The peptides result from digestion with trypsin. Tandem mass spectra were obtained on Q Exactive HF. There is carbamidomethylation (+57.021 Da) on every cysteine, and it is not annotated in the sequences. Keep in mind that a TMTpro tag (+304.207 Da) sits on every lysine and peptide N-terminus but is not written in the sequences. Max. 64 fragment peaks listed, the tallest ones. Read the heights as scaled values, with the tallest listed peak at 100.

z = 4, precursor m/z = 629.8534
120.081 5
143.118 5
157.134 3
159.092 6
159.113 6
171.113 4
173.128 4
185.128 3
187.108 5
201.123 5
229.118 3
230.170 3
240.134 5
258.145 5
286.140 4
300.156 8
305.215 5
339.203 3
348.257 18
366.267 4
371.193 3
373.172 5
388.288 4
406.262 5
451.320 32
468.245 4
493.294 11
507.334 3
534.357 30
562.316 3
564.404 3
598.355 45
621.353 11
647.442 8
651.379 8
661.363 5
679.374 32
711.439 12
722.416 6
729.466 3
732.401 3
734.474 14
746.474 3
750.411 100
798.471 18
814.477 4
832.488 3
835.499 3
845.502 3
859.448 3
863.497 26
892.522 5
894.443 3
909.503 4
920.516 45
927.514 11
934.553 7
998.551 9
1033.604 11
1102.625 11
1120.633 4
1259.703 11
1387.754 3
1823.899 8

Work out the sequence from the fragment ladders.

With m/z 629.8534 and charge 4+, the precursor has a neutral mass of 2515.384 Da.

y series (read from the C-terminus; start 19.018, water plus a proton):
y1 451.320: +432.302 = K(+304.21)
y2 598.355: +147.035 = M(+15.99)
y3 711.439: +113.084 = L/I
y4 798.471: +87.032 = S
y5 927.514: +129.043 = E
y6 998.551: +71.037 = A
Delta (MH+ - last y): 1517.84 = a stretch of undetermined residues

Start at 1.007 (a proton) and follow the b series from the N-terminus:
b1 406.262: +405.255 = T with the terminal +304.21
b2 493.294: +87.032 = S
b3 679.374: +186.080 = W
b4 750.411: +71.037 = A
b5 863.497: +113.086 = L/I
b6 920.516: +57.019 = G
b7 1033.604: +113.088 = L/I
b8 1120.633: +87.029 = S

Given the precursor mass, the b ion at 1120.633 and the y ion at 998.551 break bonds that are 398.22 apart: a stretch of undetermined residues

From these steps alone: TSWALGLS[398.22 Da]AESLM[Oxidation]K. I and L are not distinguished.

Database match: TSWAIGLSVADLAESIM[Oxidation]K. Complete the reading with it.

398.22 = VADL (calculated 398.217)
The whole peptide comes to 2515.385 Da, against 2515.384 measured.

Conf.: confident
Assigned peaks:
143.118,int(IG-CO)
157.134,int(AI-CO)
159.092,Imm-W
159.113,int(SV-CO)
171.113,int(IG)
173.128,int(LS-CO)
185.128,int(AI)
187.108,int(SV)
201.123,int(LS)
229.118,int(DL)
240.134,int(GLS-H2O)
258.145,int(GLS)
286.140,int(VAD)
300.156,int(ADL)
305.215,tag ion
371.193,int(ADLA)
373.172,int(SVAD)
406.262,b1
451.320,y1
493.294,b2
534.357,y2-CH4SO
598.355,y2
647.442,y3-CH4SO
651.379,a3
661.363,b3-H2O
679.374,b3
711.439,y3
722.416,a4
732.401,b4-H2O
734.474,y4-CH4SO
750.411,b4
798.471,y4
835.499,a5
863.497,b5
892.522,a6
909.503,y5-H2O
920.516,b6
927.514,y5
934.553,y6-CH4SO
998.551,y6
1033.604,b7
1102.625,b8-H2O
1120.633,b8
1387.754,b11-H2O